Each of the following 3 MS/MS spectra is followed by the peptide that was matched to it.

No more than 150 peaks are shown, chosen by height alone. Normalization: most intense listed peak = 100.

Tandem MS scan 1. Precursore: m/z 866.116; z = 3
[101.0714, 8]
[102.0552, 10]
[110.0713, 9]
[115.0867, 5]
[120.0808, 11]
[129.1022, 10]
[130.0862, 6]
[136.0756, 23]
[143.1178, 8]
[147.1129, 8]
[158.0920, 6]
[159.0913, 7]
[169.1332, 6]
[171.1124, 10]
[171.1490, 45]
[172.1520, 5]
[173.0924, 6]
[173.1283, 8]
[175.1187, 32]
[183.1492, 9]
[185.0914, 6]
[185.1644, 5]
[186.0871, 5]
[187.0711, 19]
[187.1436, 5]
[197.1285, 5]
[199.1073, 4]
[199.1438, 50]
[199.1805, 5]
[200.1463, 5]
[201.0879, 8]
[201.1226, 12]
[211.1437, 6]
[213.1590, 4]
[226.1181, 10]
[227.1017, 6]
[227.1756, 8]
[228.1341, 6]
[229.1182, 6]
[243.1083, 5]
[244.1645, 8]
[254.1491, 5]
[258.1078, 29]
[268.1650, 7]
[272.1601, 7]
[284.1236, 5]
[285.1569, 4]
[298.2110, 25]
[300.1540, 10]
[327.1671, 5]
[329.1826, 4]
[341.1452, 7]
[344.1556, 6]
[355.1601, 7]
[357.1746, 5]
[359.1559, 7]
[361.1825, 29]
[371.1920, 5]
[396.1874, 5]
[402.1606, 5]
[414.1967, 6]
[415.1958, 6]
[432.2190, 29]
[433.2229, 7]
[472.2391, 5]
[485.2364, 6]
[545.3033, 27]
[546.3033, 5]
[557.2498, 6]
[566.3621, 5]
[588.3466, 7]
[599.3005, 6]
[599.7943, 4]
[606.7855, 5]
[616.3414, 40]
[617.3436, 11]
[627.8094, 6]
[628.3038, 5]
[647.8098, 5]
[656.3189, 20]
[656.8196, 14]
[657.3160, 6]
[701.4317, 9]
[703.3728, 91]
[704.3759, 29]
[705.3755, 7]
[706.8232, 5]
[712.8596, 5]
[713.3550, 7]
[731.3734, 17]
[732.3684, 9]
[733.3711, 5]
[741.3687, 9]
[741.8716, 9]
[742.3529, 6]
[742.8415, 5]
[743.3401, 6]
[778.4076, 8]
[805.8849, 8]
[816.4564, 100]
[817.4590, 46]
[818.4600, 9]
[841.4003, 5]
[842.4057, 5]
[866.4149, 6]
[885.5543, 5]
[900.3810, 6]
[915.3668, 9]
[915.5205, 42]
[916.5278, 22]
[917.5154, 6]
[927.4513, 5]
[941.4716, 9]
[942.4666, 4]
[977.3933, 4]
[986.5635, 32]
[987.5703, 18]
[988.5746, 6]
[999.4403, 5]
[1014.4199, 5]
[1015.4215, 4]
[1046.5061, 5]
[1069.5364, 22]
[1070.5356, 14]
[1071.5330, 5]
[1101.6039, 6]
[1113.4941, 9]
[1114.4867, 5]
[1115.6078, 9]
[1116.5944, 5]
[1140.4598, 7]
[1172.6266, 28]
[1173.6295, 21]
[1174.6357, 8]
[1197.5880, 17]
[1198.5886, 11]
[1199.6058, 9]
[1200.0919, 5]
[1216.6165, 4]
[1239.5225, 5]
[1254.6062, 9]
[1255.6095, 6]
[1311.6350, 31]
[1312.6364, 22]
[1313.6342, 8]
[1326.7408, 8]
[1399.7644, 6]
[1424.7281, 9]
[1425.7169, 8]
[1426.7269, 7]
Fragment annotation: [(101.0714, "Q immonium"), (102.0552, "E immonium"), (110.0713, "H immonium"), (136.0756, "Y immonium"), (143.1178, "int GL-CO"), (158.0920, "y(1)-NH3"), (171.1124, "int GL"), (171.1490, "a(2)"), (172.1520, "a(2) M+1"), (173.0924, "int EA-CO"), (173.1283, "int LS-CO"), (175.1187, "y(1)"), (185.1644, "int VL-CO"), (186.0871, "int QG"), (187.0711, "int GE"), (199.1438, "b(2)"), (200.1463, "b(2) M+1"), (201.0879, "int EA"), (201.1226, "int LS"), (213.1590, "int VL"), (228.1341, "int GGL"), (229.1182, "int VE"), (243.1083, "int QGG"), (254.1491, "int LSA-H2O"), (258.1078, "int GEA"), (272.1601, "int LSA"), (285.1569, "int GGLG"), (298.2110, "b(3)"), (300.1540, "int LGE"), (344.1556, "y(3)-NH3"), (357.1746, "int GLGE"), (361.1825, "y(3)"), (371.1920, "int LGEA"), (432.2190, "y(4)"), (433.2229, "y(4) M+1"), (545.3033, "y(5)"), (546.3033, "y(5) M+1"), (557.2498, "int HYQQ"), (599.3005, "b(10)++"), (616.3414, "y(6)"), (617.3436, "y(6) M+1"), (627.8094, "b(11)++"), (647.8098, "b(12)-NH3++"), (656.3189, "b(12)++"), (656.8196, "b(12)++ M+1"), (657.3160, "b(12)++ M+2"), (703.3728, "y(7)"), (704.3759, "y(7) M+1"), (705.3755, "y(7) M+2"), (712.8596, "b(13)++"), (713.3550, "b(13)++ M+1"), (741.3687, "b(14)++"), (741.8716, "b(14)++ M+1"), (778.4076, "b(7)"), (805.8849, "b(15)++"), (816.4564, "y(8)"), (817.4590, "y(8) M+1"), (818.4600, "y(8) M+2"), (915.5205, "y(9)"), (916.5278, "y(9) M+1"), (941.4716, "b(8)"), (942.4666, "b(8) M+1"), (986.5635, "y(10)"), (987.5703, "y(10) M+1"), (988.5746, "y(10) M+2"), (1069.5364, "b(9)"), (1070.5356, "b(9) M+1"), (1071.5330, "b(9) M+2"), (1115.6078, "y(11)"), (1172.6266, "y(12)"), (1173.6295, "y(12) M+1"), (1174.6357, "y(12) M+2"), (1197.5880, "b(10)"), (1198.5886, "b(10) M+1"), (1254.6062, "b(11)"), (1255.6095, "b(11) M+1"), (1311.6350, "b(12)"), (1312.6364, "b(12) M+1"), (1313.6342, "b(12) M+2"), (1399.7644, "y(15)"), (1424.7281, "b(13)")]
Ranking:
- VVVVEDHYQQGGLGEAVLSALAGER (0.99)

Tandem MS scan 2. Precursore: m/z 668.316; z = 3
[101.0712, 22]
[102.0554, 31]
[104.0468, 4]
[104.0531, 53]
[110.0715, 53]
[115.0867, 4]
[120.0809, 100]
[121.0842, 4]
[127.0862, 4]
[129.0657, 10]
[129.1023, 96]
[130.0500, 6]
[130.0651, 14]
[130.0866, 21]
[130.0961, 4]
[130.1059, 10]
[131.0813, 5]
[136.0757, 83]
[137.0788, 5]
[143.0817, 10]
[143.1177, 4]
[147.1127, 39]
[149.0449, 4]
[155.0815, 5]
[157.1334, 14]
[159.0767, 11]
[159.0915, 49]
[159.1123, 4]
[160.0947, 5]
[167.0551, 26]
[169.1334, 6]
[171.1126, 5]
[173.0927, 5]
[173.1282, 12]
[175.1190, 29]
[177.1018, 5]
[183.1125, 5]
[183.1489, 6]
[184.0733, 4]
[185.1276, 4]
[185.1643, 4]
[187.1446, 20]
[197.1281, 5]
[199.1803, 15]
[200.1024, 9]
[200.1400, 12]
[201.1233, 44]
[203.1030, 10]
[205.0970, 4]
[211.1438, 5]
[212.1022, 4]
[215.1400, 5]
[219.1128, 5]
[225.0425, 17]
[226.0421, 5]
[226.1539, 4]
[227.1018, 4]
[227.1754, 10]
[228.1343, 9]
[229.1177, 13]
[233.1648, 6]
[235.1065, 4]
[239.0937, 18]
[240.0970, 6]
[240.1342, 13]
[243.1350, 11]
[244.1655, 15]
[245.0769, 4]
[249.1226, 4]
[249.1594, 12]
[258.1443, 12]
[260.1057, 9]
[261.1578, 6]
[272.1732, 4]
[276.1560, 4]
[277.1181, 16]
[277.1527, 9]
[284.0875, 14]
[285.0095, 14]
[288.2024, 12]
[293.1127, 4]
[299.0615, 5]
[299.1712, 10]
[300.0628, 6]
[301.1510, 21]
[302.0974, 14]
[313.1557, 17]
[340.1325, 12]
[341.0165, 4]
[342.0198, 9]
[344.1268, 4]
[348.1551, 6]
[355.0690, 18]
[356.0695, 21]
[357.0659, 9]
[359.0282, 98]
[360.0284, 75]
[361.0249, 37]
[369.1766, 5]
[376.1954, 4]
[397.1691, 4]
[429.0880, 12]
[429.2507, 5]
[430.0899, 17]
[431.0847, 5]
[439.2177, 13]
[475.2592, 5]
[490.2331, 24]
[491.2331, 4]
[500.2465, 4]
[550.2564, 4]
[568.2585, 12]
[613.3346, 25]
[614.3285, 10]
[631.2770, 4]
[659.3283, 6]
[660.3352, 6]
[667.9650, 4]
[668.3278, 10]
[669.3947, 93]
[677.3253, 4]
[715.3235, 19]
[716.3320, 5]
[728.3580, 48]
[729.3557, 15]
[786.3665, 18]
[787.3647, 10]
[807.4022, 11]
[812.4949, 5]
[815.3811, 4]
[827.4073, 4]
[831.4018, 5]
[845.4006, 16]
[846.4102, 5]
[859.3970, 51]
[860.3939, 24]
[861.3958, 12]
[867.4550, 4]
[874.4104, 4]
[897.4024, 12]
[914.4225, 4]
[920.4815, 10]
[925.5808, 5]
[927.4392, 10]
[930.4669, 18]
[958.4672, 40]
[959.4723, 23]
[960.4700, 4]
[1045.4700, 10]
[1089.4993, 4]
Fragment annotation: [(101.0712, "Q immonium"), (102.0554, "E immonium"), (104.0531, "M immonium"), (120.0809, "F immonium"), (121.0842, "F immonium M+1"), (129.1023, "y(1)-H2O"), (130.0866, "y(1)-NH3"), (136.0757, "Y immonium"), (137.0788, "Y immonium M+1"), (147.1127, "y(1)"), (201.1233, "a(2)"), (229.1177, "b(2)"), (258.1443, "y(2)-H2O"), (276.1560, "y(2)"), (348.1551, "int AFE"), (439.2177, "y(3)"), (500.2465, "b(4)"), (550.2564, "y(4)-H2O"), (568.2585, "y(4)"), (613.3346, "b(5)"), (715.3235, "y(5)"), (716.3320, "y(5) M+1"), (728.3580, "b(6)"), (729.3557, "b(6) M+1"), (786.3665, "y(6)"), (787.3647, "y(6) M+1"), (831.4018, "a(7)"), (859.3970, "b(7)"), (860.3939, "b(7) M+1"), (861.3958, "b(7) M+2"), (897.4024, "y(7)-NH3"), (914.4225, "y(7)"), (930.4669, "a(8)"), (958.4672, "b(8)"), (959.4723, "b(8) M+1"), (960.4700, "b(8) M+2"), (1045.4700, "y(8)"), (1089.4993, "b(9)")]
Ranking:
- DLDRLDMVMQAFEYEK (0.99)

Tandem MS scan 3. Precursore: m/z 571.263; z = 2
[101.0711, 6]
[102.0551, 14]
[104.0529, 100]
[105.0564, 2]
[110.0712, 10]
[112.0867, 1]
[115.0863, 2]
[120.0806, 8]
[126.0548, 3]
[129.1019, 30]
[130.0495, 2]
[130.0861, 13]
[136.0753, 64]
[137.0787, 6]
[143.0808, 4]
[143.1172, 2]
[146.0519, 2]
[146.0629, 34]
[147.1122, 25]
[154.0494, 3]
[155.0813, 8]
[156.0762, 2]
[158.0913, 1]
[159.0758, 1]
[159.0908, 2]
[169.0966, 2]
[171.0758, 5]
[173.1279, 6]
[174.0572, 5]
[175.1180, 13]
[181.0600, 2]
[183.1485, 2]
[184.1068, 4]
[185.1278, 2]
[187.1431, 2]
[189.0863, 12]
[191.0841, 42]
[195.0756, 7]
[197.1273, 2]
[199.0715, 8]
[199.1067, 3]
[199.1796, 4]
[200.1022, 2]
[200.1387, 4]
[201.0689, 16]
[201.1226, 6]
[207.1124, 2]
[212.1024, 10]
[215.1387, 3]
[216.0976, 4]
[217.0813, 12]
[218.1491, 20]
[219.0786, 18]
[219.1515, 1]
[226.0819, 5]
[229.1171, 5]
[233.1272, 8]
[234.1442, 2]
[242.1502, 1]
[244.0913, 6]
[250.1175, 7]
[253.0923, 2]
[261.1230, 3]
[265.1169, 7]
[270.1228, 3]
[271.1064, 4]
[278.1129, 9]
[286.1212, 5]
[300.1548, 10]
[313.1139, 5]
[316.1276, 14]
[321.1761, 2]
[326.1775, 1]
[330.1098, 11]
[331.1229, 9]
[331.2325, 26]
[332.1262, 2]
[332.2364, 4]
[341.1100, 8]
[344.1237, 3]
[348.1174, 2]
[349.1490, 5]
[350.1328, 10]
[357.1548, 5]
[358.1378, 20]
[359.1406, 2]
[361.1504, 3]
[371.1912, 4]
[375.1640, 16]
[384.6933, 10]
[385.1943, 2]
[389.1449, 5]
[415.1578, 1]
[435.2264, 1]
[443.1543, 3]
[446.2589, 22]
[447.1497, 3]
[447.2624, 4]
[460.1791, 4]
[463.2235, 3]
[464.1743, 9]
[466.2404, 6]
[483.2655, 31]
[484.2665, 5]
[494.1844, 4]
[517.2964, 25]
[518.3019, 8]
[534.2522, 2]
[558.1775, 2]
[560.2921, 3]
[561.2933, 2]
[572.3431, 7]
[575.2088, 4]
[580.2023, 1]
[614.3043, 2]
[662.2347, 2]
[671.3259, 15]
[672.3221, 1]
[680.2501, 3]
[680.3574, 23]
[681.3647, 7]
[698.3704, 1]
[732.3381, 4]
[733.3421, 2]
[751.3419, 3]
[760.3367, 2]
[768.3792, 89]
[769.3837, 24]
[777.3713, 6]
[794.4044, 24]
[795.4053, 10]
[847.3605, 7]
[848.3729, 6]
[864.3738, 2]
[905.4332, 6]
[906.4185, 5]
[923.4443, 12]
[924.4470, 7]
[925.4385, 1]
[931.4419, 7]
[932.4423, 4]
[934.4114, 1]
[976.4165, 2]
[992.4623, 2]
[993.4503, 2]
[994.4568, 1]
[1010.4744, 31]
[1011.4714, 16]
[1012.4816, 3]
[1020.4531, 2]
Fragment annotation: [(102.0551, "E immonium"), (104.0529, "M immonium"), (105.0564, "M immonium M+1"), (129.1019, "y(1)-H2O"), (130.0861, "y(1)-NH3"), (136.0753, "Y immonium"), (137.0787, "Y immonium M+1"), (147.1122, "y(1)"), (185.1278, "int LA"), (189.0863, "int SE-CO"), (191.0841, "a(2)"), (199.0715, "int SE-H2O"), (200.1387, "y(2)-H2O"), (201.0689, "b(2)-H2O"), (201.1226, "y(2)-NH3"), (216.0976, "int EN-CO"), (217.0813, "int SE"), (218.1491, "y(2)"), (219.0786, "b(2)"), (219.1515, "y(2) M+1"), (226.0819, "int EN-H2O"), (229.1171, "int DL"), (244.0913, "int EN"), (250.1175, "int NY-CO"), (278.1129, "int NY"), (300.1548, "int ADL"), (313.1139, "int SEN-H2O"), (330.1098, "b(3)-H2O"), (331.1229, "int SEN"), (331.2325, "y(3)"), (332.1262, "int SEN M+1"), (332.2364, "y(3) M+1"), (348.1174, "b(3)"), (349.1490, "int NYA"), (350.1328, "int YAD"), (371.1912, "int ADLA"), (446.2589, "y(4)"), (447.2624, "y(4) M+1"), (464.1743, "int NYAD"), (494.1844, "int SENY"), (517.2964, "y(5)"), (518.3019, "y(5) M+1"), (680.3574, "y(6)"), (681.3647, "y(6) M+1"), (777.3713, "y(7)-NH3"), (794.4044, "y(7)"), (795.4053, "y(7) M+1"), (905.4332, "y(8)-H2O"), (906.4185, "y(8)-NH3"), (923.4443, "y(8)"), (924.4470, "y(8) M+1"), (992.4623, "y(9)-H2O"), (993.4503, "y(9)-NH3"), (994.4568, "y(9)-NH3 M+1"), (1010.4744, "y(9)"), (1011.4714, "y(9) M+1"), (1012.4816, "y(9) M+2")]
Ranking:
- MSENYADLAK (0.99)

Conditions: Derived from Drosophila melanogaster. The digestion used trypsin. The mass spectrometer used was Q Exactive, with HCD as the fragmentation method.